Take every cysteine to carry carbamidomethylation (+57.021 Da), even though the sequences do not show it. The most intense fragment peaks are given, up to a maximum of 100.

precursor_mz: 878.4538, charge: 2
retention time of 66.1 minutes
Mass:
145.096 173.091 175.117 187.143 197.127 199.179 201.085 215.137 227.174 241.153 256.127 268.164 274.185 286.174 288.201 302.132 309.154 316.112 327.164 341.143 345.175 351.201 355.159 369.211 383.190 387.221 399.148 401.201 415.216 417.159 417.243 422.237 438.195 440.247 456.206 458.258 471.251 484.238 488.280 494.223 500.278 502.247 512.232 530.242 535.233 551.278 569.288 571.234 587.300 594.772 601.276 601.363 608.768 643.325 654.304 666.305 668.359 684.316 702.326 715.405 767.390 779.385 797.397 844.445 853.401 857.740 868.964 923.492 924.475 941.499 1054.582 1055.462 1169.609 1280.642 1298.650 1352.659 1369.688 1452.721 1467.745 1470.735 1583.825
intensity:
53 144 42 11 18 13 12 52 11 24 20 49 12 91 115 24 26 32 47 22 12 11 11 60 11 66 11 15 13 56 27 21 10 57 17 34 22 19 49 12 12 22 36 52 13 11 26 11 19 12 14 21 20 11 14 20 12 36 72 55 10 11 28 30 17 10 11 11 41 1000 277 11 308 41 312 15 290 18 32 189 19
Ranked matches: {"TALTAEDLPENLAELR": "99%"}
Mods: none
Monoisotopic mass: 1754.9050 Da
Error: -6.8 ppm
Backbone bonds with an ion: 14 of 15
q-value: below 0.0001
Observed mass: 1754.893 Da
Order not fixed by the main ion series: T1-A2
Labelled peaks:
175.12 y1
288.20 y2
417.24 y3
488.28 y4
601.36 y5
715.41 y6
844.45 y7
941.50 y8
471.25 y8(2+)
1054.58 y9
1169.61 y10
1298.65 y11
1369.69 y12
1470.74 y13
1583.83 y14
173.09 b2
286.17 b3
387.22 b4
458.26 b5
587.30 b6
702.33 b7
923.49 y8-H2O
924.48 y8-NH3
1280.64 y11-H2O
1352.66 y12-NH3
1452.72 y13-H2O
268.16 b3-H2O
369.21 b4-H2O
440.25 b5-H2O
569.29 b6-H2O
684.32 b7-H2O
797.40 b8-H2O
145.10 a2
187.14 int LT-CO
197.13 int LT-H2O
201.09 int AE
215.14 int LT
302.13 int TAE
316.11 int AED
341.14 int PEN
415.22 int LTAE
417.16 int TAED
654.30 int PENLAE

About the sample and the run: The protease used was trypsin. These are HCD spectra acquired on Orbitrap Fusion Lumos.